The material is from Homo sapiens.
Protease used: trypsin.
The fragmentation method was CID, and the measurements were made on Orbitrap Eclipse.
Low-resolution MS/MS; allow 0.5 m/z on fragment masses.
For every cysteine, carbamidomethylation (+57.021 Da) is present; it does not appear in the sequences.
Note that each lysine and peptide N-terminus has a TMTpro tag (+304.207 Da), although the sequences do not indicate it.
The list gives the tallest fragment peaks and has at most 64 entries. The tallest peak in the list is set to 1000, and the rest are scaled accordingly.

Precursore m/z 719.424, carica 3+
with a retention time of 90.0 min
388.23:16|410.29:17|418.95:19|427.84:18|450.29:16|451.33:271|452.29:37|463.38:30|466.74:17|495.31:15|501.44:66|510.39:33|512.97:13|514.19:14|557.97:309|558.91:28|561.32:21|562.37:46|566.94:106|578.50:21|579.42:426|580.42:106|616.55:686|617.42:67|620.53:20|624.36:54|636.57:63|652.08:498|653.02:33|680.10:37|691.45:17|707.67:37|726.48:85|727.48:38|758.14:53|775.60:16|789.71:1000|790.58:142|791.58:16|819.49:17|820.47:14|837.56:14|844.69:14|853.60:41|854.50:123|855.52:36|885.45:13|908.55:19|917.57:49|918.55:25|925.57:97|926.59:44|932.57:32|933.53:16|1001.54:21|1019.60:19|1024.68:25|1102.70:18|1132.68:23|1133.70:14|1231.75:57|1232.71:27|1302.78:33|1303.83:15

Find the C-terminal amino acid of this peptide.
Lysine, symbol K.

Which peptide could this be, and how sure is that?
ASEQVLSLVAQFQK - firm

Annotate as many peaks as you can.
451.33 y1; 452.29 y1 13C; 501.44 b7-H2O^2+; 510.39 b7^2+; 557.97 b8-H2O^2+; 562.37 y2-NH3; 566.94 b8^2+; 579.42 y2; 580.42 y2 13C; 616.55 b9^2+; 652.08 b10^2+; 726.48 y3; 727.48 y3 13C; 789.71 b12^2+; 853.60 b13^2+; 854.50 y4; 855.52 y4 13C; 925.57 y5; 926.59 y5 13C; 932.57 b6; 933.53 b6 13C; 1001.54 b7-H2O; 1019.60 b7; 1024.68 y6; 1132.68 b8; 1133.70 b8 13C; 1231.75 b9; 1232.71 b9 13C; 1302.78 b10; 1303.83 b10 13C

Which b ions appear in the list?
b6, b7, b8, b9, b10, b12 and b13.

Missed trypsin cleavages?
None.

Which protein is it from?
Malonyl-CoA decarboxylase, mitochondrial (MLYCD, O95822), residues 476 to 489.